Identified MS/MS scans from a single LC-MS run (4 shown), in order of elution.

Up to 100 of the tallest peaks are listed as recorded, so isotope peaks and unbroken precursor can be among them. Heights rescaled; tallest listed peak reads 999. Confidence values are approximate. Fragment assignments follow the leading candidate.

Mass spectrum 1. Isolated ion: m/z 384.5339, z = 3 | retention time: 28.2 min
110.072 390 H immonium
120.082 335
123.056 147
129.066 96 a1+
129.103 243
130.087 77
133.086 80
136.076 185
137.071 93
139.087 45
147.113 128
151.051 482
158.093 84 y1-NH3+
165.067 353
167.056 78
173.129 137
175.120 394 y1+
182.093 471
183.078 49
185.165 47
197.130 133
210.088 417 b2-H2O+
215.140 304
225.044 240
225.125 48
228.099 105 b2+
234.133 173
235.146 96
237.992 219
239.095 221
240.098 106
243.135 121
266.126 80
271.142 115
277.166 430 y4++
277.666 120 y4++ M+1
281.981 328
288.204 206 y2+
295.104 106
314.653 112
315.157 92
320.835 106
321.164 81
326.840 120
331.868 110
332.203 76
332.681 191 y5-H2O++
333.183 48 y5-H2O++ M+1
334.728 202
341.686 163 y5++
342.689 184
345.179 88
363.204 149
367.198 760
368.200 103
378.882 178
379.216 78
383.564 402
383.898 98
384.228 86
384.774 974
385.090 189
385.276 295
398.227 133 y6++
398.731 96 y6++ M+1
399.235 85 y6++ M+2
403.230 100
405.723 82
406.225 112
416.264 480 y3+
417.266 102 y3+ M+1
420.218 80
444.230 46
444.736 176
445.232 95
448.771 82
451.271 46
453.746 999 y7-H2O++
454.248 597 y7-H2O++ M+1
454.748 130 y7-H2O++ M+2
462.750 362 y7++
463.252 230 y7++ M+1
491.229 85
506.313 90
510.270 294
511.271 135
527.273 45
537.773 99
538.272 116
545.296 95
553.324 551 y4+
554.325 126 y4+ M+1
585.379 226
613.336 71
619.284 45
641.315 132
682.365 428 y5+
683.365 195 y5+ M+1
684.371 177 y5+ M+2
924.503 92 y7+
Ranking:
1. [+42.0106]-NAELEHQLR (99%)
Molecular formula: C48H78N16O17 | Explained intensity: 38% | Taxon: Homo sapiens

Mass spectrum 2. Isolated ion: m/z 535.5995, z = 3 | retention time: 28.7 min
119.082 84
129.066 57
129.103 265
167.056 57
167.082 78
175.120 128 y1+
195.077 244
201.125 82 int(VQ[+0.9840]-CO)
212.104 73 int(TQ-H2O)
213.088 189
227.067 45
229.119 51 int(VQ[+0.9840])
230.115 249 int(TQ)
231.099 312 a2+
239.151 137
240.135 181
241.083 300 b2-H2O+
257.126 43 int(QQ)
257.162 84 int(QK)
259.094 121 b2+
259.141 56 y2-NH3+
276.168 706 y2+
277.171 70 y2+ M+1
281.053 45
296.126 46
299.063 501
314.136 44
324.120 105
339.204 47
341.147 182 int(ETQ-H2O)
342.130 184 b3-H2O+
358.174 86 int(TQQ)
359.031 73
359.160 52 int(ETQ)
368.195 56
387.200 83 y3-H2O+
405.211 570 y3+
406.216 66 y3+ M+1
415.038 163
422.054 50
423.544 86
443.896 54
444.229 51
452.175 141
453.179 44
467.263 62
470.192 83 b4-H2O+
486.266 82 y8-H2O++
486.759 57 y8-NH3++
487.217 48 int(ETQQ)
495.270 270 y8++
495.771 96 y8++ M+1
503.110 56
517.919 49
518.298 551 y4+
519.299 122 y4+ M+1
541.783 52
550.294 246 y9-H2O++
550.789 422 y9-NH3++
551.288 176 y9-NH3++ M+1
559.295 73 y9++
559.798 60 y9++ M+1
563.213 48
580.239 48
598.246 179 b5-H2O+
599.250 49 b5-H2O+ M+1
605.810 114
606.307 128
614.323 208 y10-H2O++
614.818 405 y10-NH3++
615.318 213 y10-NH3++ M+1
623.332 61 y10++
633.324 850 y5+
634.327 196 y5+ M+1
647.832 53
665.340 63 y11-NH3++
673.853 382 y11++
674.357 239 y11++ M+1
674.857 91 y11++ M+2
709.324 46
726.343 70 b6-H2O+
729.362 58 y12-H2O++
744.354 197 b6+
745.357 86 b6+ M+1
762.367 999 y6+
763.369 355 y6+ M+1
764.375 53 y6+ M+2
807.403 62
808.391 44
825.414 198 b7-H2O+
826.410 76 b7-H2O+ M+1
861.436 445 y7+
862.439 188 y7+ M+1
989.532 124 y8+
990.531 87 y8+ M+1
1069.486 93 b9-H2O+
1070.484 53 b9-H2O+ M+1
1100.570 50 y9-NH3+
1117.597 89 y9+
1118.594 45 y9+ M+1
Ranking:
1. EETQQKVQ[+0.9840]DLETR (99%)
Molecular formula: C65H109N19O28 | Explained intensity: 77% | Taxon: Homo sapiens

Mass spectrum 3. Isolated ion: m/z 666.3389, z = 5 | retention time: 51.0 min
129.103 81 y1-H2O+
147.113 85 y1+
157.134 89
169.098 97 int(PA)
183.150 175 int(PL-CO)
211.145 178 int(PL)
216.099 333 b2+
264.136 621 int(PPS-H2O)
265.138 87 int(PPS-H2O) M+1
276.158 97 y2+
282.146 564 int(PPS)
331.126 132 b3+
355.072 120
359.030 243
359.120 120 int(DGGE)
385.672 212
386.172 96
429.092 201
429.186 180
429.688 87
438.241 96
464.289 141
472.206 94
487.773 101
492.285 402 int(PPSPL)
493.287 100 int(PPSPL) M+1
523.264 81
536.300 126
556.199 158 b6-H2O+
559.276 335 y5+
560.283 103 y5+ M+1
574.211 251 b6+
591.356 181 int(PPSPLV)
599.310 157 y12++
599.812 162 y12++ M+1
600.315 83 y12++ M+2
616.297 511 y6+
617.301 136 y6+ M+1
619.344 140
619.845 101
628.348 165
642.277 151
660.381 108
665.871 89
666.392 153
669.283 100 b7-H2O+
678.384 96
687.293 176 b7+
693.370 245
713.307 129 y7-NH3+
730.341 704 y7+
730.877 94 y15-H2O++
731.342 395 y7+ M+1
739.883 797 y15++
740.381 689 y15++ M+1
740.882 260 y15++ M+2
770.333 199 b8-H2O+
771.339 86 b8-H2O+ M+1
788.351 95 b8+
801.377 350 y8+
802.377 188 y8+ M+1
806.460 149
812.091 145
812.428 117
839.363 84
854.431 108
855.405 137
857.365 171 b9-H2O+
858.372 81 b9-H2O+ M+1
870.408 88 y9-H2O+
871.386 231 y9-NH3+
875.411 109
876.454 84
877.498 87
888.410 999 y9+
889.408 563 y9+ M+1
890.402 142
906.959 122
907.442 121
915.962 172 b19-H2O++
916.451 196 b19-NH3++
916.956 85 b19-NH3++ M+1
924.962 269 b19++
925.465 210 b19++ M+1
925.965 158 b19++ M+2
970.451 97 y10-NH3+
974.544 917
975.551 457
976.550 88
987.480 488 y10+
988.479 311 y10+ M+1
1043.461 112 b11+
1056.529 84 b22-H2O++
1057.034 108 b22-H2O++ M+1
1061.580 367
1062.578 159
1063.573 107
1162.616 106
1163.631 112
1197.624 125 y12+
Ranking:
1. SQDGGELTSPALGLASHQVPPSPLVSANGPGEEK as its M+1 isotope (90%)
Molecular formula: C142H228N40O52 | Explained intensity: 67% | Taxon: Homo sapiens

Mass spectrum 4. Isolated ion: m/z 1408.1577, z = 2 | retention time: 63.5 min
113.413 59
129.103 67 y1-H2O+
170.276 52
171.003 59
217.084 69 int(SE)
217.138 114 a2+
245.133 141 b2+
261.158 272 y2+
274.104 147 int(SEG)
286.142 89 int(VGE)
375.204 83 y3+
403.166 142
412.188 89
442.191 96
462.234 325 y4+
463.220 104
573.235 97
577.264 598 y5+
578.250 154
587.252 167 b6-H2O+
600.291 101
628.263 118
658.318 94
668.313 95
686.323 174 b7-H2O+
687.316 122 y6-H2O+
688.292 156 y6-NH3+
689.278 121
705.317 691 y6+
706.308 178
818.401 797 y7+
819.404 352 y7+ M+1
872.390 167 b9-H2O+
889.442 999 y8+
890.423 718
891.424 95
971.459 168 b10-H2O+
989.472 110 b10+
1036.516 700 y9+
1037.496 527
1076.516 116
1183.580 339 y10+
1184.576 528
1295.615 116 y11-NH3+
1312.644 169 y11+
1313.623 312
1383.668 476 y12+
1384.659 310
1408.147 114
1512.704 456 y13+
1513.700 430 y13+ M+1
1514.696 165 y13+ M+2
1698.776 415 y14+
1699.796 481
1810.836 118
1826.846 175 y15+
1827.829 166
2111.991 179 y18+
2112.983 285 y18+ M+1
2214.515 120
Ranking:
1. MLSEGSVGEVQWEAEFFALQDSNNK (99%)
Molecular formula: C123H183N31O43S | Explained intensity: 65% | Taxon: Homo sapiens

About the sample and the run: The sample derives from Homo sapiens. The protein sample was treated with trypsin for digestion. The peptide ions were fragmented by HCD.